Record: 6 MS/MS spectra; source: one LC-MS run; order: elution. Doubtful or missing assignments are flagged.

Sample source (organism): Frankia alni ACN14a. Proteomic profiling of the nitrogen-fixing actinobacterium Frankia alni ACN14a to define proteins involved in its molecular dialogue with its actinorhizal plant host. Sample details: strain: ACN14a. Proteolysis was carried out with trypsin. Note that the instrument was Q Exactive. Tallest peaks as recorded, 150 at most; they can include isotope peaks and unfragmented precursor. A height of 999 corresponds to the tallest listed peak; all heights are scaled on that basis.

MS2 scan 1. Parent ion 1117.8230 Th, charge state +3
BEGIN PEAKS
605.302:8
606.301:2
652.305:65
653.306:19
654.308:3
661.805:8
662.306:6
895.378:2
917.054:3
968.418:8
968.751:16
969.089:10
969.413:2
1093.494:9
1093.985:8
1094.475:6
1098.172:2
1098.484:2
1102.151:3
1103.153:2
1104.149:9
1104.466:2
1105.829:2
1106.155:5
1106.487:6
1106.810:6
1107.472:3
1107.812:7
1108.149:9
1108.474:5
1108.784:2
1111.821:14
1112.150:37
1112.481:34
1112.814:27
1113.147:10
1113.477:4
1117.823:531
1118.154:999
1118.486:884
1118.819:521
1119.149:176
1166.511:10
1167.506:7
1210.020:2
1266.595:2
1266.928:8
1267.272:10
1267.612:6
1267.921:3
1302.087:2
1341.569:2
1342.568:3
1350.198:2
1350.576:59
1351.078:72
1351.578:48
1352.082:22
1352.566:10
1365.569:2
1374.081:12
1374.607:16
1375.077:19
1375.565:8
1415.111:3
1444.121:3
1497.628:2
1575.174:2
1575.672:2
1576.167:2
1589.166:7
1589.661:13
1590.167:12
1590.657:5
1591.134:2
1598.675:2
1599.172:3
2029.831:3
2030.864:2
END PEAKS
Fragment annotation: prec^3+ M+1 (1118.154), prec^3+ M+2 (1118.486), prec^3+ (1117.823), prec^3+ M+3 (1118.819), b30^2+ M+1 (1351.078), y6 (652.305), b30^2+ (1350.576), b30^2+ M+2 (1351.578), prec-NH3^3+ (1112.150), prec-NH3^3+ M+1 (1112.481), prec-NH3^3+ M+2 (1112.814), b30^2+ M+3 (1352.082), y6 M+1 (653.306), b16-H2O (1374.607), prec-H2O^3+ (1111.821), b35^2+ M+1 (1589.661), y31^2+ (1374.081), b35^2+ M+2 (1590.167), y12 (1166.511), prec-NH3^3+ M+3 (1113.147), b24^2+ (1093.494), b5 (605.302), y13^2+ (661.805), y12 M+1 (1167.506), b35^2+ (1589.166), y13^2+ M+1 (662.306), b35^2+ M+3 (1590.657), b23 (2029.831), y6 M+2 (654.308), y27^2+ (1210.020), b5 M+1 (606.301), b30-H2O^2+ (1341.569), y9 (895.378), y31-NH3^2+ (1365.569)
Peptide matches:
#1 GYVERPSGSGGSGSGGSGSGYGERPSSGADAGYGER | toss-up, 60%
Neutral mass: 3350.447 Da

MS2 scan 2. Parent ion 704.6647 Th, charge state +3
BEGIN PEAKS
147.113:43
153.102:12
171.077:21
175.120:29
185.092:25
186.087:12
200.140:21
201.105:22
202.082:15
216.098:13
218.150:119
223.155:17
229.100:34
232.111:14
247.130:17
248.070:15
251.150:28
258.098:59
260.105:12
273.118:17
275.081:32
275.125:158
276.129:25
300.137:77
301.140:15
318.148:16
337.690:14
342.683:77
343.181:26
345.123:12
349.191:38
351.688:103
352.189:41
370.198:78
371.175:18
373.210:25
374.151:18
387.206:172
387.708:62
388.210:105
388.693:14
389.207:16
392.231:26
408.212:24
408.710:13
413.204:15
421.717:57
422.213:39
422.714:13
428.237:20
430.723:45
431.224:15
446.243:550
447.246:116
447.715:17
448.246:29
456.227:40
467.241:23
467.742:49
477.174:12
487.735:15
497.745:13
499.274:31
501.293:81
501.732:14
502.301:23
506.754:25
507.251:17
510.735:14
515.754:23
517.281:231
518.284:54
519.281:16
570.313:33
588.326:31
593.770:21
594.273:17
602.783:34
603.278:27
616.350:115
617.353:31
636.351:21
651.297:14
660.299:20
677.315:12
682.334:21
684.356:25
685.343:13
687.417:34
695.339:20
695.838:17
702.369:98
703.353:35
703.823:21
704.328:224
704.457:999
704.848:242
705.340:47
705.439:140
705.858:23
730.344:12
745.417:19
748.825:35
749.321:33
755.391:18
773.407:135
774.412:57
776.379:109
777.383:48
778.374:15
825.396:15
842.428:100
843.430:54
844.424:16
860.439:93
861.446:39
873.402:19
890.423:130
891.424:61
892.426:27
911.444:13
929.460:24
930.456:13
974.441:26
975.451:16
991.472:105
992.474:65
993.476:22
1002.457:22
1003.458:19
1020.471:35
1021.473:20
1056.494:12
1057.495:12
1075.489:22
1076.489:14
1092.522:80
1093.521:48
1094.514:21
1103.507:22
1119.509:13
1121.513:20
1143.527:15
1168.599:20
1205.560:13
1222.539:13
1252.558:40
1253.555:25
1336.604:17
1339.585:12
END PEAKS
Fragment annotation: y4 (446.243), y5 (517.281), b7^2+ (387.206), b2 (275.125), b7 (773.407), y8 (890.423), y2 (218.150), y4 M+1 (447.246), y6 (616.350), y7 (776.379), y9 (991.472), b6^2+ (351.688), b8-H2O (842.428), b6 (702.369), b8 (860.439), b4 (501.293), y10 (1092.522), b3-H2O (370.198), internal APM (300.137), b6-H2O^2+ (342.683), a9 (992.474), b7^2+ M+1 (387.708), y8 M+1 (891.424), b7 M+1 (774.412), b8-H2O^2+ (421.717), b8-H2O M+1 (843.430), y5 M+1 (518.284), y7 M+1 (777.383), a10 (1093.521), b8^2+ (430.723), y1 (147.113), b6^2+ M+1 (352.189), y11 (1252.558), b8 M+1 (861.446), b8-NH3^2+ (422.213), y3 (349.191), b13^2+ (748.825), b9 (1020.471), internal PM (229.100), b11-H2O^2+ (602.783), b13^2+ M+1 (749.321), b5-H2O (570.313), internal NC[+57.0215] (275.081), b5 (588.326), y6 M+1 (617.353), y4 M+2 (448.246), b4^2+ (251.150), y8 M+2 (892.426), y9-NH3 (974.441), b6-H2O^2+ M+1 (343.181), y11 M+1 (1253.555), b2 M+1 (276.129), b6-H2O (684.356), b4 M+1 (502.301), b10-H2O (1103.507), a9 M+1 (993.476), b9-H2O (1002.457), y10-NH3 (1075.489), internal PM-CO (201.105), y2-H2O (200.140), b12-NH3^2+ (660.299), b10 (1121.513), b9 M+1 (1021.473), y8-NH3 (873.402), b9-H2O M+1 (1003.458), a7 (745.417), internal NC[+57.0215]V (374.151), internal APMA (371.175), b7-H2O (755.391), internal SNA (273.118), b12 (1336.604), a2 (247.130), y9-NH3 M+1 (975.451), internal SC[+57.0215] (248.070), internal SN (202.082), internal APM M+1 (301.140), b8^2+ M+1 (431.224), b9-H2O^2+ (501.732), y10-NH3 M+1 (1076.489), b9^2+ (510.735), internal C[+57.0215]V-CO (232.111), y7^2+ (388.693), internal TN (216.098), b6-NH3 (685.343), b8-NH3^2+ M+1 (422.714), y12 (1339.585), internal C[+57.0215]TTN (477.174), prec^2+ (1056.494), internal NA (186.087), internal C[+57.0215]V (260.105)
Peptide matches:
#1 HHILSNASC[+57.0215]TTNC[+57.0215]VAPMAK | near certain, 99%
Neutral mass: 2110.972 Da

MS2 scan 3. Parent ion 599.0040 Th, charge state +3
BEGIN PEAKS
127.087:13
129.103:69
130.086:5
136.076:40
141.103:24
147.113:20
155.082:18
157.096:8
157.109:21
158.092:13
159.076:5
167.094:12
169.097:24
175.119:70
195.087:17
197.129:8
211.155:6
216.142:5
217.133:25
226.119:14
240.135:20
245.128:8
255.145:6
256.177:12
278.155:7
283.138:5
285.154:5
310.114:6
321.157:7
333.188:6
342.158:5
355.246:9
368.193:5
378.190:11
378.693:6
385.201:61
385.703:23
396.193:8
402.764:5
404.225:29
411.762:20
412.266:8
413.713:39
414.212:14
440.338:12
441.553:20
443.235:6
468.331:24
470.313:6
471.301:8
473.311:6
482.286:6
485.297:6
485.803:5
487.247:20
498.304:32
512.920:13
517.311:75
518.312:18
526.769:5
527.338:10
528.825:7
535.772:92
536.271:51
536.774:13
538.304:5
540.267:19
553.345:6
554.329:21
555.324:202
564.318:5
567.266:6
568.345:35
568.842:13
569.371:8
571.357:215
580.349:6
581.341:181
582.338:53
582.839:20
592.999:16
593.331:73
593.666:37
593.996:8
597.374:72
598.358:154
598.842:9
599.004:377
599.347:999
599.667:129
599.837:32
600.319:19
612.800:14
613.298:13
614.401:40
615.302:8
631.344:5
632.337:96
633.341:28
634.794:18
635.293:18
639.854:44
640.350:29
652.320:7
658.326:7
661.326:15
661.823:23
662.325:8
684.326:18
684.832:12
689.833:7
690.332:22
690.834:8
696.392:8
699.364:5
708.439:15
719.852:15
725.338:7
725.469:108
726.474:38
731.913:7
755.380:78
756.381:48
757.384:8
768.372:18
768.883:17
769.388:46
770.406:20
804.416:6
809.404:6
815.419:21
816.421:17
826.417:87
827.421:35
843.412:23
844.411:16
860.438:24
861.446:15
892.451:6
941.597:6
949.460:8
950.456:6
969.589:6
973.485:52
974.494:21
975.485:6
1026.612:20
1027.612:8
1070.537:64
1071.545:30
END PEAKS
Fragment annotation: prec^3+ (599.004), b6 (725.469), y6 (632.337), y10^2+ (535.772), y8 (826.417), y5 (517.311), prec-NH3^3+ (593.331), b5 (597.374), y1 (175.119), y10 (1070.537), y7^2+ (385.201), y9 (973.485), y10^2+ M+1 (536.271), y7 (769.388), b11^2+ (639.854), y8^2+ (413.713), b6 M+1 (726.474), prec-NH3^3+ M+1 (593.666), y8 M+1 (827.421), y10 M+1 (1071.545), y4 (404.225), b11^2+ M+1 (640.350), y6 M+1 (633.341), internal PF-CO (217.133), b4 (468.331), y7^2+ M+1 (385.703), y1-H2O (157.109), y9 M+1 (974.494), y9^2+ (487.247), b9 (1026.612), b7^2+ (411.762), y5 M+1 (518.312), internal GH (195.087), prec-H2O^3+ (592.999), b6-NH3 (708.439), y8^2+ M+1 (414.212), y1-NH3 (158.092), y10^2+ M+2 (536.774), a4 (440.338), b2 (256.177), internal GH-CO (167.094), b3 (355.246), b7^2+ M+1 (412.266), y6-NH3 (615.302), prec-NH3^3+ M+2 (593.996), b9 M+1 (1027.612), b12^2+ (696.392), internal PF (245.128), b13^2+ (731.913), y3 (333.188), a8 (941.597), internal GHD (310.114), b5-NH3 (580.349), b8 (969.589), b8^2+ (485.297), internal FGH (342.158), internal AS (159.076), y10-H2O^2+ (526.769), b11-NH3^2+ (631.344), b7-H2O^2+ (402.764), b8^2+ M+1 (485.803)
Peptide matches:
#1 RVVIEKPFGHDLASAR | near certain, 99%
Neutral mass: 1793.990 Da

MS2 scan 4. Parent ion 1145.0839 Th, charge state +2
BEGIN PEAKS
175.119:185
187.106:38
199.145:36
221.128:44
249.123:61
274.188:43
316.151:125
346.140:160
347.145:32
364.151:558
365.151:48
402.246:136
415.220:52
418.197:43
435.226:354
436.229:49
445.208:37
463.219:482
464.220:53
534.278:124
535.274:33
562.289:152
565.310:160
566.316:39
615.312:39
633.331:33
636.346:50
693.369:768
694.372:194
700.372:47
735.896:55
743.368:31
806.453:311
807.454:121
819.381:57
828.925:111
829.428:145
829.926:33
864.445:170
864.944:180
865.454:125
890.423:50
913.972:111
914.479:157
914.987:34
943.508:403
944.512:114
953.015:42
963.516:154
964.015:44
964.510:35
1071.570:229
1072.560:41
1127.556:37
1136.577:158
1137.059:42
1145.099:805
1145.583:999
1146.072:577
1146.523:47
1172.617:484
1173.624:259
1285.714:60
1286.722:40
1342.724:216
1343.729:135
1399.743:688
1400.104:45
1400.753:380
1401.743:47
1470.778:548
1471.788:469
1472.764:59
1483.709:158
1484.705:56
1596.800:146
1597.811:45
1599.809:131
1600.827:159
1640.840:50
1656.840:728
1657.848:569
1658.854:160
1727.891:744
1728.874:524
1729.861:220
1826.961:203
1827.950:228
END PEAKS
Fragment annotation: y6 (693.369), y17 (1727.891), y16 (1656.840), y13 (1399.743), y16 M+1 (1657.848), b3 (364.151), y14 (1470.778), y10 (1172.617), b4 (463.219), y14 M+1 (1471.788), y8 (943.508), y13 M+1 (1400.753), a4 (435.226), y7 (806.453), y10 M+1 (1173.624), y9 (1071.570), y18 M+1 (1827.950), y12 (1342.724), y18 (1826.961), y6 M+1 (694.372), y1 (175.119), y17^2+ M+1 (864.944), y17^2+ (864.445), b3-H2O (346.140), y4 (565.310), y16 M+2 (1658.854), b15 (1483.709), prec-NH3^2+ (1136.577), y18^2+ M+1 (914.479), y19^2+ (963.516), b5 (562.289), b16 (1596.800), y16^2+ M+1 (829.428), y3 (402.246), y12 M+1 (1343.729), y15 (1599.809), internal TDV (316.151), y7 M+1 (807.454), y8 M+1 (944.512), y16^2+ (828.925), y18^2+ (913.972), b2 (249.123), y11 (1285.714), b8 (819.381), b15 M+1 (1484.705), y14^2+ (735.896), b4 M+1 (464.220), internal TDVV (415.220), b9 (890.423), y5 (636.346), internal QHIG (436.229), b3 M+1 (365.151), y13^2+ (700.372), b16 M+1 (1597.811), a2 (221.128), y19^2+ M+1 (964.015), y2 (274.188), y11 M+1 (1286.722), y4 M+1 (566.316), b6-H2O (615.312), b4-H2O (445.208), internal VV (199.145), y19^2+ M+2 (964.510), y18^2+ M+2 (914.987), y16^2+ M+2 (829.926), b6 (633.331), b3-H2O M+1 (347.145)
Peptide matches:
#1 FTDVVAGEAGGITQHIGAYQVR | near certain, 99%
Neutral mass: 2288.153 Da

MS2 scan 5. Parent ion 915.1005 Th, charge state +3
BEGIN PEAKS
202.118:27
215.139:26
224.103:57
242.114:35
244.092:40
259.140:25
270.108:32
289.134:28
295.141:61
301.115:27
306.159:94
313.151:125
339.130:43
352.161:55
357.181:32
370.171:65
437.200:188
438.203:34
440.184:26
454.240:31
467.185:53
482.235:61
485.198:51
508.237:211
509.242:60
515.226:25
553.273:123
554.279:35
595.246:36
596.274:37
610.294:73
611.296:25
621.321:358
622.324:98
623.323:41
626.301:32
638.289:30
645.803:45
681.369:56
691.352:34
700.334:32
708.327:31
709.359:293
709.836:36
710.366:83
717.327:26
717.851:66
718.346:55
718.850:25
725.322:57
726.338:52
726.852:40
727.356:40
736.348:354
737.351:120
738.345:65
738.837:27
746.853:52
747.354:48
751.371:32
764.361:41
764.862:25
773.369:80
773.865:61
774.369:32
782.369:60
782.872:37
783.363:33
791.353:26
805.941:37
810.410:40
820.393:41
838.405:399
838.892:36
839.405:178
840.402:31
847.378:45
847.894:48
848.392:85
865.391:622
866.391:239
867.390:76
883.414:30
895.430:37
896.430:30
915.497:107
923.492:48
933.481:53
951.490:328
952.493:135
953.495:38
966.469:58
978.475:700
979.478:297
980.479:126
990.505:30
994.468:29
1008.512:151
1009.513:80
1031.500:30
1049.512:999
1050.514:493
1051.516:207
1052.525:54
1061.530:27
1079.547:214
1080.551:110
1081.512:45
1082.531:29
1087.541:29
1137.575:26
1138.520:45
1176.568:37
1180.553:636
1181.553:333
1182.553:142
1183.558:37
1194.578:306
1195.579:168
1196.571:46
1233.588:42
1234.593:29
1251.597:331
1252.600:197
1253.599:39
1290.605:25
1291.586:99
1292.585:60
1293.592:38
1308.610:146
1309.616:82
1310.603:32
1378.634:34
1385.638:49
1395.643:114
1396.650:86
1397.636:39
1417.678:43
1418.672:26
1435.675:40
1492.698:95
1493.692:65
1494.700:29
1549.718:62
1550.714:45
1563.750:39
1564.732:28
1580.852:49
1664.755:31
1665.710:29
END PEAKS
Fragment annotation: y9 (1049.512), y8 (978.475), y10 (1180.553), y7 (865.391), y9 M+1 (1050.514), b9 (838.405), y5 (621.321), y6 (736.348), y10 M+1 (1181.553), b14 (1251.597), b10 (951.490), b13 (1194.578), y8 M+1 (979.478), b8 (709.359), y7 M+1 (866.391), b12 (1079.547), y4 (508.237), y9 M+2 (1051.516), b14 M+1 (1252.600), y3 (437.200), b9 M+1 (839.405), b13 M+1 (1195.579), b11 (1008.512), y11 (1308.610), y10 M+2 (1182.553), b10 M+1 (952.493), y8 M+2 (980.479), internal PSQ (313.151), b6 (553.273), y6 M+1 (737.351), y12 (1395.643), b12 M+1 (1080.551), y11-NH3 (1291.586), y5 M+1 (622.324), y13 (1492.698), y2 (306.159), y12 M+1 (1396.650), y25^3+ (848.392), b8 M+1 (710.366), y11 M+1 (1309.616), b17-H2O^2+ (773.369), b11 M+1 (1009.513), y7 M+2 (867.390), b7 (610.294), y13 M+1 (1493.692), internal GPSQ (370.171), y14 (1549.718), b5 (482.235), internal PSQ-H2O (295.141), b17-H2O^2+ M+1 (773.865), y4 M+1 (509.242), y11-NH3 M+1 (1292.585), b17^2+ (782.369), internal GPS-H2O (224.103), a8 (681.369), y9 M+3 (1052.525), b10-H2O (933.481), y13^2+ (746.853), a10 (923.492), y13^2+ M+1 (747.354), b18^2+ (847.894), y11-H2O^2+ (645.803), y7-H2O (847.378), y14 M+1 (1550.714), b16-H2O (1417.678), b14-H2O (1233.588), y5 M+2 (623.323), b9-H2O (820.393), b16 (1435.675), a9 (810.410), internal GAD (244.092), b14 M+2 (1253.599), b17 (1563.750), y11-NH3 M+2 (1293.592), b10 M+2 (953.495), b17^2+ M+1 (782.872), b13-H2O (1176.568), y10 M+3 (1183.558), b18-H2O^2+ (838.892), internal GPS (242.114), b6 M+1 (554.279), b8-H2O (691.352), y3 M+1 (438.203), b14^2+ (626.301), b17-H2O^2+ M+2 (774.369), internal DGP (270.108), a5 (454.240), y15 (1664.755), b9 M+2 (840.402), b19^2+ (883.414), b11-H2O (990.505), y9-H2O (1031.500), b14-H2O M+1 (1234.593), y13 M+2 (1494.700), y2-NH3 (289.134), b12-H2O (1061.530), internal GADG (301.115), b16-H2O M+1 (1418.672), y11-H2O (1290.605), b7 M+1 (611.296), internal PSQMA (515.226)
Peptide matches:
#1 LSGSHAGVEIGADGPSQMALEDLAMMR | near certain, 99%
Neutral mass: 2742.280 Da

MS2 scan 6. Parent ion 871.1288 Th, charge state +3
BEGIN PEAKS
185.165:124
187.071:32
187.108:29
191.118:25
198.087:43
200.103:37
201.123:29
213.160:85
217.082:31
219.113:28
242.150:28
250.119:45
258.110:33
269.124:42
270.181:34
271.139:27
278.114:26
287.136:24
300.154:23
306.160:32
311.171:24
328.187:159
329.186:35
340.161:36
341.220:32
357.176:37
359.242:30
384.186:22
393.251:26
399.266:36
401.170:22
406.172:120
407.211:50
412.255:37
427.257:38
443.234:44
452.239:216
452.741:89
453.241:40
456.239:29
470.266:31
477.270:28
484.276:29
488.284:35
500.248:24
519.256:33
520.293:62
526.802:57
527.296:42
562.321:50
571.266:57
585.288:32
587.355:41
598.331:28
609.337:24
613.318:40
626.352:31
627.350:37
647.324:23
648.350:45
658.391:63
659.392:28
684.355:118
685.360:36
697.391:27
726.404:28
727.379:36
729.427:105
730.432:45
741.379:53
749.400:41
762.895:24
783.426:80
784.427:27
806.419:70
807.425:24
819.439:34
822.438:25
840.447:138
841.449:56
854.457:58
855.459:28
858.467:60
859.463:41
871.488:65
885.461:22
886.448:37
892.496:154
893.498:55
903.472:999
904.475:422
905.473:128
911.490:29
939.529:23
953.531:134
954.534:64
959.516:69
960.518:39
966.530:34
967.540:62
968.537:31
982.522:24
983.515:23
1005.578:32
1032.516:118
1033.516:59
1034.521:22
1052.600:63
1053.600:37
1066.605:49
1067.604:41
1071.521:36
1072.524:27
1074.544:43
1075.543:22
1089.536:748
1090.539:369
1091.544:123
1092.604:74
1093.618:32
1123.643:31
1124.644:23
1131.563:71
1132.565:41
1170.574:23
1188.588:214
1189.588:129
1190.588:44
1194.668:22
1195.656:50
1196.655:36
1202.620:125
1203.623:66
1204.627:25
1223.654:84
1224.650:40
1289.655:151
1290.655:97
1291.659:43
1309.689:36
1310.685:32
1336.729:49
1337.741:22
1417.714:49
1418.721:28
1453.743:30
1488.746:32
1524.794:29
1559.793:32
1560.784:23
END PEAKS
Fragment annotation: y8 (903.472), y10 (1089.536), y8 M+1 (904.475), y10 M+1 (1090.539), y8^2+ (452.239), b3 (328.187), y12 (1289.655), b9 (840.447), b10 (953.531), y8 M+2 (905.473), y11 (1202.620), a2 (185.165), y10 M+2 (1091.544), b7 (684.355), y9 (1032.516), y12 M+1 (1290.655), y8^2+ M+1 (452.741), b2 (213.160), b8 (783.426), y7 (806.419), y11 M+1 (1203.623), b10 M+1 (954.534), b11 (1052.600), y4 (520.293), y9 M+1 (1033.516), b9 M+1 (841.449), y3 (407.211), y13 (1417.714), y5 (648.350), y8-H2O^2+ (443.234), y12 M+2 (1291.659), internal AQS-H2O (269.124), y6 (749.400), b6 (613.318), y8^2+ M+2 (453.241), b4 (427.257), b11 M+1 (1053.600), internal AQ (200.103), y8-NH3 (886.448), internal VGEA (357.176), y10-H2O (1071.521), b7 M+1 (685.360), internal VGI (270.181), internal GEA (258.110), y2 (306.160), y14 (1488.746), internal AVGI (341.220), y15 (1559.793), internal GE (187.071), b12 (1123.643), internal SI (201.123), b5 (484.276), internal QL (242.150), y13 M+1 (1418.721), b8 M+1 (784.427), internal AAQ (271.139), y10-H2O M+1 (1072.524), y11 M+2 (1204.627), b9-H2O (822.438), internal AQS (287.136), y7 M+1 (807.425), internal EAV (300.154), b12 M+1 (1124.644), y15 M+1 (1560.784), b13 (1194.668), internal DVGE (401.170), y8-H2O (885.461), y9 M+2 (1034.521), internal PGTQ (384.186)
Peptide matches:
#1 LVDVGEAVGIVAAQSIGEPGTQLTMR | near certain, 99%
Neutral mass: 2610.365 Da
Likely co-fragmented peptide: NYQIMSIPTMAVFVK (2+, m/z 871.46): b2 (278.114), y3 (393.251), b3 (406.172), b4 (519.256), y8 (892.496), y9 (1005.578), y11 (1223.654), y12 (1336.729)